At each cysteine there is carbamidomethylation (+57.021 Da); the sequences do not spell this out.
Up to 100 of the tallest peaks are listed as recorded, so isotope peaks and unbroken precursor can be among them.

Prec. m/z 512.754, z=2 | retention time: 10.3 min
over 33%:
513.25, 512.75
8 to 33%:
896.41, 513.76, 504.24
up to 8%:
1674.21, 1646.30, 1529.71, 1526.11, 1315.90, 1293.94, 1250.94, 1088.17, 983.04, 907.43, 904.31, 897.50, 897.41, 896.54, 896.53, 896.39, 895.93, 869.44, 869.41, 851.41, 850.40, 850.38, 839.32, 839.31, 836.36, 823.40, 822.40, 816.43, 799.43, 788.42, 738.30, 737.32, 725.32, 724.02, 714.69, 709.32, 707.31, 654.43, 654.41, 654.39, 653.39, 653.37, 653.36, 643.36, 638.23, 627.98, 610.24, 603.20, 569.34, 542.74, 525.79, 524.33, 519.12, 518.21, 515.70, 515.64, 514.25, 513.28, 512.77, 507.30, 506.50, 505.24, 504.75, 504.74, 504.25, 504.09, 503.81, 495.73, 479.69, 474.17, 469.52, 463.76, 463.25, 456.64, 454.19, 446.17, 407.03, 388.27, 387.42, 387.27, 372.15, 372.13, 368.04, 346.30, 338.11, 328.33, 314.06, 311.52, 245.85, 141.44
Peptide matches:
1. KY(ph)EHVIR | 0.99
Modified residues: phosphorylation on Y2 | Chemical formula: C43H70N13O14P | Intensity explained: 68% | Backbone bonds with an ion: 5 of 6 | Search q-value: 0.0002 | Source protein: Helicase SRCAP (SRCAP, Q6ZRS2) | Species: Homo sapiens | Observed mass: 1023.493 Da | Order taken from the database: V5-I6
Peak annotations: prec(2+) at 512.75, prec(2+)+i at 513.25, prec-NH3(2+) at 504.24, prec(2+)+2i at 513.76, y6 at 896.41, prec-NH3(2+)+i at 504.74, b4 at 638.23, y6+i at 897.41, a4 at 610.24, y4 at 524.33, prec-NH3(2+)+2i at 505.24, y5 at 653.37, b6 at 850.38, y3 at 387.27, y4-NH3 at 507.30

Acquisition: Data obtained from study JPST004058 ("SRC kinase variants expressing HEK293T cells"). This sample is of Homo sapiens origin. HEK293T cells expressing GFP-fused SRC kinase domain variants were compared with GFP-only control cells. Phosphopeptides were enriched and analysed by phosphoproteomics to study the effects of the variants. The sample: strain: HEK293T; material: cell lysate; extract: TiO2 phosphopeptide enrichment. Enzyme: trypsin.